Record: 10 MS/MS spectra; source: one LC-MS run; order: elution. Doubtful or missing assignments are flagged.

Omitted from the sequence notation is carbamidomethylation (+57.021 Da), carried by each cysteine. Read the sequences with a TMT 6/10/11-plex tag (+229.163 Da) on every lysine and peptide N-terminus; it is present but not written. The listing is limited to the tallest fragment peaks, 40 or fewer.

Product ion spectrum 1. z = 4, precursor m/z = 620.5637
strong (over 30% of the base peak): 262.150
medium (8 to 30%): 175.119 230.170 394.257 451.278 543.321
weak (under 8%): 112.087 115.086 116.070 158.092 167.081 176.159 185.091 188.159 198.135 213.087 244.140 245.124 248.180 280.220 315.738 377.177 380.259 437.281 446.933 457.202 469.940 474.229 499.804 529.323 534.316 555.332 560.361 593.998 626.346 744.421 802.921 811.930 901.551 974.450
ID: KAENPSPRSPSSQT[Phospho]PN[Deamidated]SR
Chance of being right: 75%
Runners-up: another sequence or form (25%)
Fragment ions:
y1 +R 175.119
y2 +S 262.150
y3 +N[Deamidated] 377.177
y4 +P 474.229
b3²⁺ +KAE 394.257
b4 +N 901.551
b4²⁺ 451.278
b5²⁺ +P 499.804
b6²⁺ +S 543.321
b8³⁺ +PR 446.933
y1-NH3 158.092
y2-H2O 244.140
y2-NH3 245.124
y4-NH3 457.202
b6-H2O²⁺ 534.316
PS-H2O internal 167.081
PS internal 185.091
PN[Deamidated] internal 213.087
Imm-R-NH3 112.087
cleaved tag 230.170

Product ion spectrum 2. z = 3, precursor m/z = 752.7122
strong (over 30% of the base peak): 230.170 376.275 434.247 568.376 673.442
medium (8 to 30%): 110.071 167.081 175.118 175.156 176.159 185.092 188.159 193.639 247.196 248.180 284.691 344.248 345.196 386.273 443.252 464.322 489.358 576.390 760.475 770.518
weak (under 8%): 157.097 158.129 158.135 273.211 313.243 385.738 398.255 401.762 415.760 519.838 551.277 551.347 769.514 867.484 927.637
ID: RLSPSN[Deamidated]S[Phospho]SNENSPSIK
Chance of being right: 70%
Runners-up: RLS[Phospho]PSNSSNENSPSIK picked at isotope +1 (5%); another sequence or form (25%)
Fragment ions (best match):
y1 +K 376.275
y2 +I 489.358
y3 +S 576.390
y4 +P 673.442
y5 +S 760.475
b1 +R 386.273
b1²⁺ 193.639
b5²⁺ 385.738
b6²⁺ +N[Deamidated] 443.252
b3-H2O 568.376
b3-H2O²⁺ 284.691
b6-H2O 867.484
b6-H2O²⁺ 434.247
SP-CO internal 157.097
SP-H2O internal 167.081
SP internal 185.092
cleaved tag 230.170

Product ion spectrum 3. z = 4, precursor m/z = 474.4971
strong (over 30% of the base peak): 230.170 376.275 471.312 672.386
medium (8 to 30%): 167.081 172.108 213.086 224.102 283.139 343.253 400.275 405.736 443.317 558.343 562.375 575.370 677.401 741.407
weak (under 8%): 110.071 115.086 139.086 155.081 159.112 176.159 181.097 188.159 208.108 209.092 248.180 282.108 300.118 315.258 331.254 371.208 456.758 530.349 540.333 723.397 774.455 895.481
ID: LGASNS[Phospho]PGQPNSVK picked at isotope +1
Chance of being right: 80%
Runners-up: another sequence or form (20%)
Fragment ions:
y1 +K 376.275
y3 +SV 562.375
b1 +L 343.253
b2 +G 400.275
b3 +A 471.312
b4 +S 558.343
b5 +N 672.386
b4-H2O 540.333
b6-H3PO4 741.407
b8-H3PO4 895.481
a1 315.258
a3 443.317
a4 530.349
PG internal 155.081
PGQ internal 283.139
cleaved tag 230.170

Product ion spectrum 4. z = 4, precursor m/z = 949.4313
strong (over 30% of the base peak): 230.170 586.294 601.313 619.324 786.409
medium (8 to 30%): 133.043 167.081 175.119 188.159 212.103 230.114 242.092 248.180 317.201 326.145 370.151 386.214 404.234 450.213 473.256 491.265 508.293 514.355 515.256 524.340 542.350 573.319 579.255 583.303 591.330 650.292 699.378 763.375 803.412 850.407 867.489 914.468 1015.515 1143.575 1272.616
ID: SSSQPSSCCSDPSKPGGNVEGAT[Phospho]QSLAEQM[Oxidation]R picked at isotope +1
Chance of being right: 40%
Runners-up: SSSQPSS[Phospho]CCSDPSKPGGNVEGATQSLAEQM[Oxidation]R picked at isotope +1 (20%); SSSQPSSCCSDPS[Phospho]KPGGNVEGATQSLAEQM[Oxidation]R picked at isotope +1 (15%); SSSQPSSCCS[Phospho]DPSKPGGNVEGATQSLAEQM[Oxidation]R picked at isotope +1 (10%); another sequence or form (15%)
The fragments leave the site open.
Fragment ions (best match):
y1 +R 175.119
y3 +QM[Oxidation] 450.213
y4 +E 579.255
y5 +A 650.292
y6 +L 763.375
y7 +S 850.407
b1 +S 317.201
b2 +S 404.234
b3 +S 491.265
b4 +Q 619.324
b6 +PS 803.412
y3-CH4SO 386.214
y4-CH4SO 515.256
y5-CH4SO 586.294
y6-CH4SO 699.378
y7-CH4SO 786.409
y8-CH4SO 914.468
b3-H2O 473.256
b4-H2O 601.313
a4 591.330
PGG internal 212.103
PGGN internal 326.145
PSK-H2O internal 524.340
PSK internal 542.350
Imm-C(cam) 133.043
cleaved tag 230.170

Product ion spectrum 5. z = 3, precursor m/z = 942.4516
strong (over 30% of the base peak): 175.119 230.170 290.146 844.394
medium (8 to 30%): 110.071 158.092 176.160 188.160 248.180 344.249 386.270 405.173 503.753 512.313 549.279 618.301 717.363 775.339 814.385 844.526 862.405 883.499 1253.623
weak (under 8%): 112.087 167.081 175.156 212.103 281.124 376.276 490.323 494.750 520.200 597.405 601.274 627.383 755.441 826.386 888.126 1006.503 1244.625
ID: RGS[Phospho]ISSM[Oxidation]SSVSSVLDEKDDDR picked at isotope +1
Chance of being right: 35%
Runners-up: RGSIS[Phospho]SM[Oxidation]SSVSSVLDEKDDDR picked at isotope +1 (15%); RGSISS[Phospho]M[Oxidation]SSVSSVLDEKDDDR picked at isotope +1 (10%); RGSISSM[Oxidation]S[Phospho]SVSSVLDEKDDDR picked at isotope +1 (10%); another sequence or form (30%)
The fragments leave the site open.
Fragment ions (best match):
y1 +R 175.119
y2 +D 290.146
y3 +D 405.173
y4 +D 520.200
y6 +EK 1006.503
y6²⁺ 503.753
b1 +R 386.270
y1-NH3 158.092
y6-H2O²⁺ 494.750
b3-H3PO4 512.313
DEKD internal 717.363
Imm-R-NH3 112.087
cleaved tag 230.170

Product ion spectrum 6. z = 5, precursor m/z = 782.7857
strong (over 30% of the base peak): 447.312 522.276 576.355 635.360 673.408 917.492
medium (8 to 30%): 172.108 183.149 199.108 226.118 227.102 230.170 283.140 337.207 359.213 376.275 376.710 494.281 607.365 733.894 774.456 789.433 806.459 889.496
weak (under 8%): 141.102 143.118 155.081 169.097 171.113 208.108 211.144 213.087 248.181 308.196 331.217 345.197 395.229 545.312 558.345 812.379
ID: EYIPGQPPLSQSSDSS[Phospho]PTRNSEPAGLETPEAK picked at isotope +2
Chance of being right: 30%
Runners-up: EYIPGQPPLSQSSDSSPTRNS[Phospho]EPAGLETPEAK picked at isotope +2 (10%); EYIPGQPPLS[Phospho]QSSDSSPTRNSEPAGLETPEAK picked at isotope +2 (10%); EYIPGQPPLSQSSDS[Phospho]SPTRNSEPAGLETPEAK picked at isotope +2 (10%); another sequence or form (40%)
The fragments leave the site open.
Fragment ions (best match):
y1 +K 376.275
y2 +A 447.312
y3 +E 576.355
y4 +P 673.408
y4²⁺ 337.207
y5 +T 774.456
b1 +E 359.213
b2 +Y 522.276
b3 +I 635.360
b5 +PG 789.433
b6 +Q 917.492
y3-H2O 558.345
a1 331.217
a2 494.281
a3 607.365
a6 889.496
PA-CO internal 141.102
GL-CO internal 143.118
PG internal 155.081
PA internal 169.097
GL internal 171.113
IP-CO internal 183.149
PT internal 199.108
IP internal 211.144
QP internal 226.118
EP internal 227.102
PGQ internal 283.140
PPL internal 308.196
PPLS internal 395.229
cleaved tag 230.170

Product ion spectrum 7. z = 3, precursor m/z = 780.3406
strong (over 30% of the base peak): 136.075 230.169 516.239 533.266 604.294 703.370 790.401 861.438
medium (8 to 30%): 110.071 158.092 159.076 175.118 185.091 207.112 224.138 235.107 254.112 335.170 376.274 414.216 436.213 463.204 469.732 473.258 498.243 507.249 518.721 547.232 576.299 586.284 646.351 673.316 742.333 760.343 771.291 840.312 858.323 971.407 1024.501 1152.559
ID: SSS[Phospho]M[Oxidation]S[Phospho]SLTGAYASGIPSSSR picked at isotope +1
Chance of being right: 15%
Runners-up: SSS[Phospho]M[Oxidation]SS[Phospho]LTGAYASGIPSSSR picked at isotope +1 (15%); SS[Phospho]SM[Oxidation]S[Phospho]SLTGAYASGIPSSSR picked at isotope +1 (15%); SS[Phospho]SM[Oxidation]SS[Phospho]LTGAYASGIPSSSR picked at isotope +1 (10%); another sequence or form (45%)
The fragments leave the site open.
Fragment ions (best match):
y1 +R 175.118
y4 +SSS 436.213
y5 +P 533.266
y6 +I 646.351
y7 +G 703.370
y8 +S 790.401
y9 +A 861.438
y10 +Y 1024.501
y12 +GA 1152.559
y1-NH3 158.092
y5-NH3 516.239
b3-H3PO4 473.258
TG internal 159.076
PS internal 185.091
AY-CO internal 207.112
AY internal 235.107
Imm-Y 136.075
cleaved tag 230.169

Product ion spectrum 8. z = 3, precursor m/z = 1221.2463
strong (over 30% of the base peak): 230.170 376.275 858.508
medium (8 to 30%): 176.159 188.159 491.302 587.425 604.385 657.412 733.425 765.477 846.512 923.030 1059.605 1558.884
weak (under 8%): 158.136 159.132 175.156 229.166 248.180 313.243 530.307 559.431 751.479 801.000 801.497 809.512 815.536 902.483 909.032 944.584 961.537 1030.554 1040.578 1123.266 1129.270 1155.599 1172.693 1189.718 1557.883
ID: KVEEDLKADEPS[Phospho]S[Phospho]EES[Phospho]DLEIDK
Chance of being right: 90%
Elemental formula: C136[13C]16H252N29[15N]4O63P3
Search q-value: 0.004
Order taken from the database: V2-E3, P11-S16
Fragment ions:
y1 +K 376.275
y2 +D 491.302
y3 +I 604.385
y4 +E 733.425
y5 +L 846.512
y6 +D 961.537
b1 +K 587.425
b3 +VE 815.536
b4 +E 944.584
b5 +D 1059.605
b5²⁺ 530.307
b6 +L 1172.693
b7²⁺ +K 765.477
b8²⁺ +A 801.000
b9²⁺ +D 858.508
b10²⁺ +E 923.030
y7-H3PO4 1030.554
a1 559.431
DLKA internal 657.412
cleaved tag 230.170
b8²⁺+i 801.497

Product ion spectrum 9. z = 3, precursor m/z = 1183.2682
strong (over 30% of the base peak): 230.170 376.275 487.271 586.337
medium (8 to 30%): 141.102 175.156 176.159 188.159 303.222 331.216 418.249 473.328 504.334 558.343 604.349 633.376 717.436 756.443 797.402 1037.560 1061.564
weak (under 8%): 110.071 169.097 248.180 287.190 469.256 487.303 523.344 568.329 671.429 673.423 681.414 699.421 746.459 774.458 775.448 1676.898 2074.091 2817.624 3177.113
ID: TSSVLGM[Oxidation]S[Phospho]VESAPAVEEEKGEELEQK picked at isotope +1
Chance of being right: 55%
Runners-up: TSSVLGM[Oxidation]SVES[Phospho]APAVEEEKGEELEQK picked at isotope +1 (15%); TSS[Phospho]VLGM[Oxidation]SVESAPAVEEEKGEELEQK picked at isotope +1 (15%)
The fragments leave the site open.
Fragment ions (best match):
y1 +K 376.275
y2 +Q 504.334
y3 +E 633.376
y4 +L 746.459
y7 +GEE 1061.564
y10 +EEK 1676.898
b1 +T 331.216
b2 +S 418.249
b4 +SV 604.349
b5 +L 717.436
b6 +G 774.458
y2-NH3 487.303
b3-H2O 487.271
b4-H2O 586.337
b5-H2O 699.421
b6-H2O 756.443
a1 303.222
AP-CO internal 141.102
AP internal 169.097
cleaved tag 230.170

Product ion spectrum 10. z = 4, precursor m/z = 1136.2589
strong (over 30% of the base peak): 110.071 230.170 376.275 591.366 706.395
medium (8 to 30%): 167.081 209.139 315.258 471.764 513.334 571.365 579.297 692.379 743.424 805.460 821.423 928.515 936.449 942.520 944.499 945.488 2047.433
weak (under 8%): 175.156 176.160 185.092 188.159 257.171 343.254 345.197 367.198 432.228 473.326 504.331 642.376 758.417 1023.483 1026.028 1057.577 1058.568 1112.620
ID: unidentified

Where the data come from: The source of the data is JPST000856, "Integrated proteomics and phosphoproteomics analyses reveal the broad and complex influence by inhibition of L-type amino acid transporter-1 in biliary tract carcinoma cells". This one is from Homo sapiens. The enzyme used for digestion was trypsin. The data come from Q Exactive.